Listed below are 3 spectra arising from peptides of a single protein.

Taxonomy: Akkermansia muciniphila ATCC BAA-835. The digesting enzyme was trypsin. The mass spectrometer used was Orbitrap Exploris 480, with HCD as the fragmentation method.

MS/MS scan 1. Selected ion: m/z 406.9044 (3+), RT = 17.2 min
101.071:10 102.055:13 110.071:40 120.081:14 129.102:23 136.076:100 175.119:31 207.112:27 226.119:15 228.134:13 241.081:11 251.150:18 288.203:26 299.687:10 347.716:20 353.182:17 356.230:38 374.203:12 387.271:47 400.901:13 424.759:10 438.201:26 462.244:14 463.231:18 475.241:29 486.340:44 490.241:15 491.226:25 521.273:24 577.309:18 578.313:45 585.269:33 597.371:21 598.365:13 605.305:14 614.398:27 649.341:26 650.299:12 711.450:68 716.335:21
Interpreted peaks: 101.071 a1 | 102.055 immonium E | 110.071 immonium H | 175.119 y1 | 226.119 PQ internal | 228.134 QV internal | 241.081 b2-NH3 | 251.150 LH internal | 288.203 y2 | 347.716 y6-NH3++ | 353.182 b3-H2O | 356.230 y6++ | 387.271 y3 | 400.901 precursor-H2O+++ | 424.759 y7++ | 462.244 HPQV internal | 486.340 y4 | 490.241 b4-H2O | 491.226 b4-NH3 | 577.309 a5 | 597.371 y5-NH3 | 605.305 b5 | 614.398 y5 | 711.450 y6 | 716.335 b6-NH3
Matches:
#1 QELHPQVVIR [0.99]

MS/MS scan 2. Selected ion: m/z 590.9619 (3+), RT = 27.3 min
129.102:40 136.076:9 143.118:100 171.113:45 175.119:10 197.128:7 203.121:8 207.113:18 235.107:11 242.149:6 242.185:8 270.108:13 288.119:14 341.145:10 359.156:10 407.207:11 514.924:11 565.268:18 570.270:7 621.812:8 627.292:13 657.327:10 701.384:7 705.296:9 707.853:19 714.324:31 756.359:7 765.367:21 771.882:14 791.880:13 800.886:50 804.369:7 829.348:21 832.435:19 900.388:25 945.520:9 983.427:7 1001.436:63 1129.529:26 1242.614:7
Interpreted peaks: 136.076 immonium Y | 143.118 a2 | 171.113 b2 | 175.119 y1 | 242.149 b3 | 242.185 LK internal | 270.108 ADT-H2O internal | 288.119 ADT internal | 359.156 ADTA internal | 407.207 y3 | 565.268 y10++ | 570.270 y4 | 621.812 y11++ | 627.292 y5 | 657.327 y12++ | 707.853 y13++ | 714.324 y6 | 756.359 y14-H2O++ | 765.367 y14++ | 791.880 y15-H2O++ | 800.886 y15++ | 829.348 y7 | 900.388 y8 | 983.427 y9-H2O | 1001.436 y9 | 1129.529 y10 | 1242.614 y11
Matches:
#1 GLADTALKTADSGYMTR [0.99]

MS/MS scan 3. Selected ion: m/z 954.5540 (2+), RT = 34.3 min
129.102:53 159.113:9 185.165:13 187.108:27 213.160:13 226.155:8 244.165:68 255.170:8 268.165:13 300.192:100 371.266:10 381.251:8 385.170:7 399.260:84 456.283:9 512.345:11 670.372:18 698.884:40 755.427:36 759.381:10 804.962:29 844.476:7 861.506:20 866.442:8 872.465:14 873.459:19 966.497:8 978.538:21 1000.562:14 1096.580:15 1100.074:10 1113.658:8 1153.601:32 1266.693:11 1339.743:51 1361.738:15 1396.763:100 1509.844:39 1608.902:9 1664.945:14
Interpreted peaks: 129.102 y1-H2O | 159.113 a2 | 185.165 VI-CO internal | 187.108 b2 | 213.160 VI internal | 226.155 y2-H2O | 244.165 y2 | 268.165 IGP internal | 300.192 b3 | 371.266 a4 | 381.251 b4-H2O | 399.260 b4 | 512.345 b5 | 670.372 y12++ | 698.884 y13++ | 755.427 y14++ | 759.381 y7 | 804.962 y15++ | 861.506 y16++ | 872.465 y8 | 1000.562 y9 | 1339.743 y12 | 1396.763 y13 | 1509.844 y14 | 1608.902 y15 | 1664.945 b16
Matches:
#1 SVIVIGPELKLNQCGLPK [0.99]

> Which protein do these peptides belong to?
DNA-directed RNA polymerase subunit beta' (rpoC, B2UQY1).

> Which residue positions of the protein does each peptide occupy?
SVIVIGPELKLNQCGLPK (357-374), GLADTALKTADSGYMTR (784-800), QELHPQVVIR (1069-1078).

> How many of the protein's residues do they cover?
In residues: 45 of 1398, or 3%.